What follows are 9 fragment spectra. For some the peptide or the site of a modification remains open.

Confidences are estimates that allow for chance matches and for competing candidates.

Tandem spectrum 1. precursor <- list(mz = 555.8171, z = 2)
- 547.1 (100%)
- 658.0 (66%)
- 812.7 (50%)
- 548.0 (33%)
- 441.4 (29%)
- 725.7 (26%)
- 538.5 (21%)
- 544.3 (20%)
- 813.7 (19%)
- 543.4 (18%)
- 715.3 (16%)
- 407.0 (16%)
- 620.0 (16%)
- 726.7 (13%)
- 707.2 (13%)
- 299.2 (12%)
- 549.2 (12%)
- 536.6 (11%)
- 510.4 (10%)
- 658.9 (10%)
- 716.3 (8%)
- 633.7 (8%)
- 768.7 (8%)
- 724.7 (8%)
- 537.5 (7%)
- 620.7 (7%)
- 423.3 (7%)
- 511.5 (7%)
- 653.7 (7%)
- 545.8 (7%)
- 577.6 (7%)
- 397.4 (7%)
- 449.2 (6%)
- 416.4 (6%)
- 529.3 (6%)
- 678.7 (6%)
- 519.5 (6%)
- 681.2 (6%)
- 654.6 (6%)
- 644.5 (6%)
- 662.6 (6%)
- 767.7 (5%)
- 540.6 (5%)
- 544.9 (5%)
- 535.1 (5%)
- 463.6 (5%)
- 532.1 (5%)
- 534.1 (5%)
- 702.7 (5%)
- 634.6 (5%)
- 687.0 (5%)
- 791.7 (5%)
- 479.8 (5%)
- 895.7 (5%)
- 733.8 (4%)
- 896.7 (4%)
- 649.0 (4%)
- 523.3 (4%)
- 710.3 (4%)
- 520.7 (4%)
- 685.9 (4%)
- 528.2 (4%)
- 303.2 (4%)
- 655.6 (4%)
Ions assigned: {"y2": 303.2, "y3": 416.4, "y4": 529.3, "y5": 644.5, "y6": 715.3, "y7": 812.7, "y7++": 407.0, "b3": 299.2, "b5-H2O": 449.2, "prec-H2O++": 547.1, "y6 isotope": 716.3, "y7 isotope": 813.7}
Top hit: QGLPADLLQR (fairly confident)

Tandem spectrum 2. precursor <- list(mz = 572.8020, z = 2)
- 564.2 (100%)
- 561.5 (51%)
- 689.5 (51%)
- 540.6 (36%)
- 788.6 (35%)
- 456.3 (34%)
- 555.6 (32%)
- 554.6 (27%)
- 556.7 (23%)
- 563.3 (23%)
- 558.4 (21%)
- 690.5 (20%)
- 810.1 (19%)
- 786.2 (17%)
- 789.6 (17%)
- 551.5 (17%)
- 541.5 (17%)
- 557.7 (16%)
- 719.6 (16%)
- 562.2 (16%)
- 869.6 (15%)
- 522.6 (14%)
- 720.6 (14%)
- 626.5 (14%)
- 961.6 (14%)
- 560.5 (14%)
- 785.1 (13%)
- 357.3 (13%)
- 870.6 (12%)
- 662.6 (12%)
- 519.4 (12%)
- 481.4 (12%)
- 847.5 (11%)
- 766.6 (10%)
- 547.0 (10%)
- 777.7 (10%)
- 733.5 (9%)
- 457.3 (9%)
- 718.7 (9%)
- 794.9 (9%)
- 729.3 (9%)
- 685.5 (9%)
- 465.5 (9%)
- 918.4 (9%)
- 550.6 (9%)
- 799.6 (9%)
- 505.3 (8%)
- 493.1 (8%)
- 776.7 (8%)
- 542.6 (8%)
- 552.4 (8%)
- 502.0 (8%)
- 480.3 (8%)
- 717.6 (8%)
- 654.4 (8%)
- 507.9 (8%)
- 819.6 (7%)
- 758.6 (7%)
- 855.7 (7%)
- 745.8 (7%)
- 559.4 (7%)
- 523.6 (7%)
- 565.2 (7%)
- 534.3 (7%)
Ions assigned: {"y8": 788.6, "b4": 357.3, "prec-H2O++": 564.2, "y8 isotope": 789.6}
Top hit: DAGIAIGVADSR (doubtful)

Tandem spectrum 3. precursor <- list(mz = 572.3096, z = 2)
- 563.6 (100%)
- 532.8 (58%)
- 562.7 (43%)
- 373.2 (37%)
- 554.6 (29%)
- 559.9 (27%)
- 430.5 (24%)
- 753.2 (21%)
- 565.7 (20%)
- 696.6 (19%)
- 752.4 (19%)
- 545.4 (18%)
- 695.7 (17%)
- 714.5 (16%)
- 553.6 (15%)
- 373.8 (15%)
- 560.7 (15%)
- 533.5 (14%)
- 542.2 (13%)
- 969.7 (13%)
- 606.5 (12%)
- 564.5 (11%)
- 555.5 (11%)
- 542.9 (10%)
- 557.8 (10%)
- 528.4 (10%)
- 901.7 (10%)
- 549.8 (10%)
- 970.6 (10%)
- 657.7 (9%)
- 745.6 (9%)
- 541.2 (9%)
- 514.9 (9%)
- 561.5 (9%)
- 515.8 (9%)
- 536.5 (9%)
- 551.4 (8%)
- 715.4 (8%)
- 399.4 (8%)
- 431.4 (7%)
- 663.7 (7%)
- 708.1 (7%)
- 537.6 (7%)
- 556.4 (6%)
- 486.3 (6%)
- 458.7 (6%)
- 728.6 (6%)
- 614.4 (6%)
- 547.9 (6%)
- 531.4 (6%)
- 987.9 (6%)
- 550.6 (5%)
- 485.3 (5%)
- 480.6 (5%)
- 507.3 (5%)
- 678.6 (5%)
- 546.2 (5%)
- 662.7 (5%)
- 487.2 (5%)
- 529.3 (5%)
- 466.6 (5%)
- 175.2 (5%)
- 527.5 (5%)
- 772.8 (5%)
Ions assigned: {"y1": 175.2, "y3": 430.5, "y4": 545.4, "y6": 745.6, "y6++": 373.2, "b4": 399.4, "b7": 714.5, "b9": 969.7, "y4-H2O": 527.5, "y4-NH3": 528.4, "y6-NH3": 728.6, "prec-H2O++": 563.6, "y3 isotope": 431.4, "b7 isotope": 715.4, "b9 isotope": 970.6}
Top hit: IGLDAEDVRR (leaning)

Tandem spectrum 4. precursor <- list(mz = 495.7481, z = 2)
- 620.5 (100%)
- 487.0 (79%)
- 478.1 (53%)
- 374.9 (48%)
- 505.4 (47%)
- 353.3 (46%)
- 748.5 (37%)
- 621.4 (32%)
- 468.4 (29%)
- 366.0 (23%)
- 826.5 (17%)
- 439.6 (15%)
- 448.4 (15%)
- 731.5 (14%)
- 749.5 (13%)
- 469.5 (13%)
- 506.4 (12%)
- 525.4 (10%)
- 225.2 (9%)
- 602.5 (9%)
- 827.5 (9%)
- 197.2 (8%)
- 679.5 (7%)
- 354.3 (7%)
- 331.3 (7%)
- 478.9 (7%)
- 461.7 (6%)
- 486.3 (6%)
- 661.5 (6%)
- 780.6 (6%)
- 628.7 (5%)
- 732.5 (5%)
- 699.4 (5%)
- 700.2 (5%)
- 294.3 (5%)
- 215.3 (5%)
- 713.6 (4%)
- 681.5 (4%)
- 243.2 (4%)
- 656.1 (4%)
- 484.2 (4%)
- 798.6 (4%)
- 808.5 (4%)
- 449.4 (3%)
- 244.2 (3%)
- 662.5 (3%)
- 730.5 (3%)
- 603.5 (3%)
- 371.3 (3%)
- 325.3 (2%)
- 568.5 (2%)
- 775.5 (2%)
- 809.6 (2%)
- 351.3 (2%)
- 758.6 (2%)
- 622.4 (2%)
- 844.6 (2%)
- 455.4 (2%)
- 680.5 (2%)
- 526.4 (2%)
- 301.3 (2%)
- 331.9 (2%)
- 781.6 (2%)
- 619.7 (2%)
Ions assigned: {"y2": 294.3, "y3": 351.3, "y4": 448.4, "y5": 505.4, "y6": 620.5, "y7": 748.5, "y7++": 374.9, "b2": 243.2, "b3": 371.3, "b4": 486.3, "y6-H2O": 602.5, "y7-H2O": 730.5, "y7-NH3": 731.5, "y7-H2O++": 366.0, "b2-H2O": 225.2, "b3-H2O": 353.3, "b4-H2O": 468.4, "b5-H2O": 525.4, "b7-H2O": 679.5, "b8-H2O": 826.5, "a2": 215.3, "prec-H2O++": 487.0, "y4 isotope": 449.4, "y5 isotope": 506.4, "y6 isotope": 621.4, "y7-NH3 isotope": 732.5, "y7 isotope": 749.5}
Top hit: EIQDGPGFK (confident)

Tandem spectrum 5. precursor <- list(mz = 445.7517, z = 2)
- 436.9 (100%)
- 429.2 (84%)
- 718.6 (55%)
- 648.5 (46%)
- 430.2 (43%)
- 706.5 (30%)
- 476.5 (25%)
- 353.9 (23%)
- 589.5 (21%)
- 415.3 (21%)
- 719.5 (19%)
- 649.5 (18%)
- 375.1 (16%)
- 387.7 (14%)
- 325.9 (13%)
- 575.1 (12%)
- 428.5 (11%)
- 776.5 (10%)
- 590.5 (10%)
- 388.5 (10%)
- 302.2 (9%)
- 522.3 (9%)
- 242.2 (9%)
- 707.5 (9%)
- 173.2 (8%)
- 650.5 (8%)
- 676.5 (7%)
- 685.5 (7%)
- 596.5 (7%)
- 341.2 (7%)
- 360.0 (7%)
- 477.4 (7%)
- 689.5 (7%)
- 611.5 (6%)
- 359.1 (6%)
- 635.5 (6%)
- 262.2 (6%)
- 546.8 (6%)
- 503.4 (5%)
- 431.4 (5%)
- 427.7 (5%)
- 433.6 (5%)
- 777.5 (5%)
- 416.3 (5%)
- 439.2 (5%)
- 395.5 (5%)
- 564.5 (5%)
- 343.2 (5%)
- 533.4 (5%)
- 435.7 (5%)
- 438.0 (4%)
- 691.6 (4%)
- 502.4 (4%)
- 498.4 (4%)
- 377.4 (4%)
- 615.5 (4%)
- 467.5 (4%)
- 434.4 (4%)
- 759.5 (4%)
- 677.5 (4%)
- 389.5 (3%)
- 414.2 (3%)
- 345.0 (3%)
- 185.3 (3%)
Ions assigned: {"y2": 262.2, "y4": 476.5, "y5": 589.5, "y6": 718.6, "b2": 173.2, "b3": 302.2, "b4": 415.3, "b5-H2O": 498.4, "b6-H2O": 611.5, "prec-H2O++": 436.9, "b4 isotope": 416.3, "y4 isotope": 477.4, "y5 isotope": 590.5, "y6 isotope": 719.5}
Top hit: TAEITISR (fairly confident)

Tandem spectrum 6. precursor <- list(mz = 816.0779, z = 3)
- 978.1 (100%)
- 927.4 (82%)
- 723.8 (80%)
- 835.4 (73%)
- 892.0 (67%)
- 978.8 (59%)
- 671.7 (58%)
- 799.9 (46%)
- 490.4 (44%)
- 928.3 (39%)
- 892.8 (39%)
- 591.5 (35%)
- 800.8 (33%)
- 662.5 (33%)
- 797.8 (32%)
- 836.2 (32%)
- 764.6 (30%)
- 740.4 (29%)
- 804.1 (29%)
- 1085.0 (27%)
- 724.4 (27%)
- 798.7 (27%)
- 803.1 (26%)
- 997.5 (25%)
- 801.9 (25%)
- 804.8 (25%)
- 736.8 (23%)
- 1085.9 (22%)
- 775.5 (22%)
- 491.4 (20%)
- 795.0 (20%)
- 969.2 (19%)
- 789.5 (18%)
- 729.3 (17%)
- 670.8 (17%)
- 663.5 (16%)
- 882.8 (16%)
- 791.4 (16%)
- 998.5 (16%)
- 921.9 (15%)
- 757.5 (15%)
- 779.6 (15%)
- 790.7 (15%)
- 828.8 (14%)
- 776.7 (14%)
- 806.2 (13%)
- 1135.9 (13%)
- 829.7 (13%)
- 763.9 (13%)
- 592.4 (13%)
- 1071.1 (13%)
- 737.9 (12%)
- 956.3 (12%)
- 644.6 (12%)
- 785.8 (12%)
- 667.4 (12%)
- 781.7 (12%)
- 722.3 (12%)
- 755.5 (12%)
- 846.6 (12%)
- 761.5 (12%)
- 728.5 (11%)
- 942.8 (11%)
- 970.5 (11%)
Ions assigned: -
Top hit: unassigned

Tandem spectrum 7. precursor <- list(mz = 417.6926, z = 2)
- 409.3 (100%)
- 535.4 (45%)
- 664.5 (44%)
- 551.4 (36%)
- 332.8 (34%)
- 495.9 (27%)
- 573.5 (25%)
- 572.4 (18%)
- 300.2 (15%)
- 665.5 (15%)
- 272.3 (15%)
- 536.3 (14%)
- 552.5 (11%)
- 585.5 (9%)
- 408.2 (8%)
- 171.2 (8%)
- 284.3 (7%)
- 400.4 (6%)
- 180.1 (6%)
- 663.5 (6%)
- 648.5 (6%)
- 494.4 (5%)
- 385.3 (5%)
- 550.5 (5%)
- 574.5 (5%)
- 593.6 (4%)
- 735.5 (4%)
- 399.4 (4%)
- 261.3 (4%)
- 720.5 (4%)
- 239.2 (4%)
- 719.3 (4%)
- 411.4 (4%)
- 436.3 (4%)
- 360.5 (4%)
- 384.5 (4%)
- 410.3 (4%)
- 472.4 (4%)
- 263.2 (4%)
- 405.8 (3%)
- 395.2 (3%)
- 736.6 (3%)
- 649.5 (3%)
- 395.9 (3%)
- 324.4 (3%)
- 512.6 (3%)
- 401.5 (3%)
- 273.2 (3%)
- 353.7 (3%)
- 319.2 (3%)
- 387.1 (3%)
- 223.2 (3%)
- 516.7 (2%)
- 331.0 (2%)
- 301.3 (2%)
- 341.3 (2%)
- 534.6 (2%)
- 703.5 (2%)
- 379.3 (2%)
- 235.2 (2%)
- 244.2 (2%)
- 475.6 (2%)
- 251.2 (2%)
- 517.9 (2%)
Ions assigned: -
Top hit: unknown

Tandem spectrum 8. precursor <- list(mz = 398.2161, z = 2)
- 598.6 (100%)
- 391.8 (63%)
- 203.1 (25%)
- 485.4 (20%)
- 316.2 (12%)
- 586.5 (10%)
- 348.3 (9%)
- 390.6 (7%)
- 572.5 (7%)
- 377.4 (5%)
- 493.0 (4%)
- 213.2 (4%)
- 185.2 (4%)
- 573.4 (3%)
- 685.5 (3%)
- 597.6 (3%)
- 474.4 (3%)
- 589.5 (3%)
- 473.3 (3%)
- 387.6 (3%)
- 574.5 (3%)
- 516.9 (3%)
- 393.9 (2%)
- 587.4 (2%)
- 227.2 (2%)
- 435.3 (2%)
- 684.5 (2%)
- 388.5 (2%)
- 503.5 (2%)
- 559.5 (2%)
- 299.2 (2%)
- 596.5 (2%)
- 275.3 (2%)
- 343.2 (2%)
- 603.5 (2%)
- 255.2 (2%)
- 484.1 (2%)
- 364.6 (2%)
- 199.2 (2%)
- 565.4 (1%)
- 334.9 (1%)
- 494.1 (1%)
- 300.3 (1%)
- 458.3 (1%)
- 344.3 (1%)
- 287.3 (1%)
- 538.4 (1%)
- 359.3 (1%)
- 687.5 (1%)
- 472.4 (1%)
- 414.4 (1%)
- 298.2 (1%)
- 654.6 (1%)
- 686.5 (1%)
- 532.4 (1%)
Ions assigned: -
Top hit: unassigned

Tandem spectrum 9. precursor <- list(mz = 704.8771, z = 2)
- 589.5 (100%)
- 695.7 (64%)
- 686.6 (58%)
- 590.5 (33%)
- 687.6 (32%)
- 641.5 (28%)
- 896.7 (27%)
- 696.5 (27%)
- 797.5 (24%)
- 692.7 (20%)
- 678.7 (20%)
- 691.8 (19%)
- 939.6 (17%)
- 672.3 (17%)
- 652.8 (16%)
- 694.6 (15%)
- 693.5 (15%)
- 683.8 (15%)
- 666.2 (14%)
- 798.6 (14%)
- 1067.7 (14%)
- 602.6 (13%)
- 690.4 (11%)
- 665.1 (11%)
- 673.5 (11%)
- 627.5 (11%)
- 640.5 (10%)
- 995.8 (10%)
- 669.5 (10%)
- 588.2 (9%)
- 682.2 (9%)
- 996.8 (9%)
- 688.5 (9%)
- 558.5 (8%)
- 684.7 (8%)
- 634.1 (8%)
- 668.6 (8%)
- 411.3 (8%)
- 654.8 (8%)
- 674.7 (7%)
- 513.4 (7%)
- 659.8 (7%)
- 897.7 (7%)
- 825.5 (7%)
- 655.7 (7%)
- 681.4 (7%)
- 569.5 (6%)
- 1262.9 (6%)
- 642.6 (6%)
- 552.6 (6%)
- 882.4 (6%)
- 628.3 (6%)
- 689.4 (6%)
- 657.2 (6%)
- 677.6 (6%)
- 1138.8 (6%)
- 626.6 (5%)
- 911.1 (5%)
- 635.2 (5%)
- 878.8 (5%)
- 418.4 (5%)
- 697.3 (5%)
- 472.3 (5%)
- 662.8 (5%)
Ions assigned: -
Top hit: unassigned

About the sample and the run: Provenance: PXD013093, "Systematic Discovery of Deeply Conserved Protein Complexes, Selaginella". The sample originates from Selaginella moellendorffii. Digestion protease: trypsin. Instrument used: Orbitrap Fusion Lumos. Fragment m/z values are accurate only to about 0.5.